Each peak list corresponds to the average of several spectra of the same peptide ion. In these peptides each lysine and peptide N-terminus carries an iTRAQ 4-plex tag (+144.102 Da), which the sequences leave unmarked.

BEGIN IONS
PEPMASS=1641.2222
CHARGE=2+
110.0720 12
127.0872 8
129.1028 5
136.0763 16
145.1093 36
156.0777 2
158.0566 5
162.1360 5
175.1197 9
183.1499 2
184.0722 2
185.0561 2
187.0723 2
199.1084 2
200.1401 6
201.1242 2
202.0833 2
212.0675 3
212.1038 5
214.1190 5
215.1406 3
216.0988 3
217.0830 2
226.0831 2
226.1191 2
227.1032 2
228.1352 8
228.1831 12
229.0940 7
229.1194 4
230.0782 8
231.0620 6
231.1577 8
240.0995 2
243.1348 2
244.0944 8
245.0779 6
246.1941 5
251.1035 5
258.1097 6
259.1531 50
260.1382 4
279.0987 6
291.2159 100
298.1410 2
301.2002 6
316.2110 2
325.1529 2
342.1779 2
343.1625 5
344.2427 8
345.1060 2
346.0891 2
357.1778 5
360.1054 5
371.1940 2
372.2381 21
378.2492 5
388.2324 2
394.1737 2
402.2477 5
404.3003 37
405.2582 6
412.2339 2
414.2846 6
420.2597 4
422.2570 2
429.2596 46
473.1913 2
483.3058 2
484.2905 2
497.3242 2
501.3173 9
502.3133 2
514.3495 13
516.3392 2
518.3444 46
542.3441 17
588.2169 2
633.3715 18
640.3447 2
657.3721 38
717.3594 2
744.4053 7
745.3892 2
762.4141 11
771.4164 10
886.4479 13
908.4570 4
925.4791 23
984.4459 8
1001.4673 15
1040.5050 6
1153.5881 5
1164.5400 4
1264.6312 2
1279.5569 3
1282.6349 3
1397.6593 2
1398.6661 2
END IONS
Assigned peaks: y1 291.2159, y2 404.3003, y3 518.3444, y4 633.3715, y5 762.4141, y6 925.4791, y7 1040.5050, y8 1153.5881, y9 1282.6349, y10 1397.6593, b1 259.1531, b2 372.2381, b3 429.2596, b4 542.3441, b5 657.3721, b6 771.4164, b7 886.4479, b8 1001.4673, b9 1164.5400, b10 1279.5569, y3-17 501.3173, y5-18 744.4053, y5-17 745.3892, y6-17 908.4570, y9-18 1264.6312, b3-17 412.2339, b5-17 640.3447, b8-17 984.4459, a1 231.1577, a2 344.2427, a4 514.3495, internal-NL-28 200.1401, internal-LD-28 201.1242, internal-DN-28 202.0833, internal-EL-28 215.1406, internal-DE-28 217.0830, internal-NL 228.1352, internal-LD 229.1194, internal-DN 230.0782, internal-DD 231.0620, internal-EL 243.1348, internal-DE 245.0779, internal-DY-28 251.1035, internal-DY 279.0987, internal-LDN 343.1625, internal-DND 345.1060, internal-DDD 346.0891, internal-DDE 360.1054, internal-IDDE 473.1913, Imm-Y 136.0763, intact tag 145.1093, y3-17 13C 502.3133, y10 13C 1398.6661
Rank 1: NLGLDNDDYDDDFIDDELDYEDNLK - 0.99
PTMs: only the fixed ones
Molecular formula: C135[13C]6H205N31[15N]2O57

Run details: Taxon: Plasmodium falciparum. For these spectra the fragmentation method was HCD.